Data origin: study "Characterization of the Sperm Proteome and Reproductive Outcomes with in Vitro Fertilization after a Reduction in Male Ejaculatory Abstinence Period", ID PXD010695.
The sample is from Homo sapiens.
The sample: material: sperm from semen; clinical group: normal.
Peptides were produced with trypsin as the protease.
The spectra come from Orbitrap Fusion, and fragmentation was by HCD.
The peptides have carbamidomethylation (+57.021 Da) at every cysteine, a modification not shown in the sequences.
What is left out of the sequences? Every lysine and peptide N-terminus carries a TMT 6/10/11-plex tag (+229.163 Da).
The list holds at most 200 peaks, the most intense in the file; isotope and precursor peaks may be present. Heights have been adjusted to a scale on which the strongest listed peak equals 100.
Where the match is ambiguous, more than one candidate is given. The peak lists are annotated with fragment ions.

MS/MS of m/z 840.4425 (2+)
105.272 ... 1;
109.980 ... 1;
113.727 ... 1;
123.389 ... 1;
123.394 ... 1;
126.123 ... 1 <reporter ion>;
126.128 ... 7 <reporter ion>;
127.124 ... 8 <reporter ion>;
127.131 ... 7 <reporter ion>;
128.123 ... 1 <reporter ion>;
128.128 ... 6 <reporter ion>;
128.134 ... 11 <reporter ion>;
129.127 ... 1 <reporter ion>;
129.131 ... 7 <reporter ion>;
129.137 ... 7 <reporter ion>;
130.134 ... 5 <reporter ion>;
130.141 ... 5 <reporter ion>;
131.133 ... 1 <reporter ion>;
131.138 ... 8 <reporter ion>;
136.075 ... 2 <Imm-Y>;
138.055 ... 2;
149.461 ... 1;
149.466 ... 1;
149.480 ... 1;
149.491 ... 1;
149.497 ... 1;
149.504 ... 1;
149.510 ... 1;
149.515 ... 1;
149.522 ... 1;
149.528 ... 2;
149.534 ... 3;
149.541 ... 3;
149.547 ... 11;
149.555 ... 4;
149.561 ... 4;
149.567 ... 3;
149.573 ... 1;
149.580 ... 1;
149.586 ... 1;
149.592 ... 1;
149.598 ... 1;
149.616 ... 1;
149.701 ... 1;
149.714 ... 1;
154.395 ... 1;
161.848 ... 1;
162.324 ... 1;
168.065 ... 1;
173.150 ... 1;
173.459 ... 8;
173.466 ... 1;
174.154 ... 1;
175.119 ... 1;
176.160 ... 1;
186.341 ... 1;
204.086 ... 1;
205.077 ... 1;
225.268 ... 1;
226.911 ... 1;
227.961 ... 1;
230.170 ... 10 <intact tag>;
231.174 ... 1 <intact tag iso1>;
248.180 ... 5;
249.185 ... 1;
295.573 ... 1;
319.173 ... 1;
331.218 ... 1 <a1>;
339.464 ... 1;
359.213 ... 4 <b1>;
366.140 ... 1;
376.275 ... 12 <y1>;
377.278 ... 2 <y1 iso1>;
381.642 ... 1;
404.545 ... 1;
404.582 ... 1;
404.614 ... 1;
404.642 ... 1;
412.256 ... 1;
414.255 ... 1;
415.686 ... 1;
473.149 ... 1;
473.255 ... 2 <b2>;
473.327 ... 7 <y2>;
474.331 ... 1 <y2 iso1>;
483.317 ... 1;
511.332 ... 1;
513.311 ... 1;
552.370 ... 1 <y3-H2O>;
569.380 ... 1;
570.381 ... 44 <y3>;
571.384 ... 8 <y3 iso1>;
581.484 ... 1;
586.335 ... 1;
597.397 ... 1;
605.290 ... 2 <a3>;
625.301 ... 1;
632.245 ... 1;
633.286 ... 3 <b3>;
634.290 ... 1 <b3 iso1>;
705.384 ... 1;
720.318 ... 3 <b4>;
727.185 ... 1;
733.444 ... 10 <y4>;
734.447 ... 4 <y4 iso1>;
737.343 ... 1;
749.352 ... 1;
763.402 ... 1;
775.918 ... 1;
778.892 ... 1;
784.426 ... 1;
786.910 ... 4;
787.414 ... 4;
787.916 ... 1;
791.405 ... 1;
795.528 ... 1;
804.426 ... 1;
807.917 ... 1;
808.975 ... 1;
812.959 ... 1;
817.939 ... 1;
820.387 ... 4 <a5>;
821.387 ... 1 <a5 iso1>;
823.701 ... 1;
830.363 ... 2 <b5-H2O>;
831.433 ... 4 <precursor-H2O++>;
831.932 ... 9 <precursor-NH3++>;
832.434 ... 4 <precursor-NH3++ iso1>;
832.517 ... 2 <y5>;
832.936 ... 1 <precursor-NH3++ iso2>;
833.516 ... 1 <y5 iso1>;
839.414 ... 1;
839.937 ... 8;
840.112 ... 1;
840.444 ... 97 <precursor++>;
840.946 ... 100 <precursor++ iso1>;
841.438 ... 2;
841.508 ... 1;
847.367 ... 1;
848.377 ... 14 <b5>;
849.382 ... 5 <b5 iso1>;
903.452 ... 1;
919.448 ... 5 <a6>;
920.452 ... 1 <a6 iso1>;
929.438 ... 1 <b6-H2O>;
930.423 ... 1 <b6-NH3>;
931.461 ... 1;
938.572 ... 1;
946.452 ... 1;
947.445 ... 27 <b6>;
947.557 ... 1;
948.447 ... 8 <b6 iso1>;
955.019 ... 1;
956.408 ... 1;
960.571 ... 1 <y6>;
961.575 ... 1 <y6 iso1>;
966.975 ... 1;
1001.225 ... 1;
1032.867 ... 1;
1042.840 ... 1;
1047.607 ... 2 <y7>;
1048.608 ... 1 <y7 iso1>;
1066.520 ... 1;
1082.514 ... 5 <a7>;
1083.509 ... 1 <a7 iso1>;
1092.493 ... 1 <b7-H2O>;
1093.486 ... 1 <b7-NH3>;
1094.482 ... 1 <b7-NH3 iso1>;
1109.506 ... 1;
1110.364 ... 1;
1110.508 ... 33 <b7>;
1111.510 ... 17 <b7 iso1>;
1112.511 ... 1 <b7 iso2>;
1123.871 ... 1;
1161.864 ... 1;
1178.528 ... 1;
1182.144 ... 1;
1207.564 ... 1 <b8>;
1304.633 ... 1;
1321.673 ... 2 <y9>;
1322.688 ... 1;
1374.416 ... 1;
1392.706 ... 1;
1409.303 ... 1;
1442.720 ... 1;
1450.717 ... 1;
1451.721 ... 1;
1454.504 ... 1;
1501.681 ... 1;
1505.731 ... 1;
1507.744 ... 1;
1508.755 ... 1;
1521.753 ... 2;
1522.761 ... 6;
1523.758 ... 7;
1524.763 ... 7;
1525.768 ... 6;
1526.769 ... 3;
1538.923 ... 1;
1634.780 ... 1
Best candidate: ENCSQVYPPK
Reliability: almost certain
Not ruled out: none close
Formula: C68[13C]8H120N16[15N]2O22S
Calculated mass: 1678.8754 Da
Error: -3.0 ppm
Intensity explained: 75%
Bond coverage: 9 of 9
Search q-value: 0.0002
Protein's organism: Homo sapiens
Neutral mass: 1678.870 Da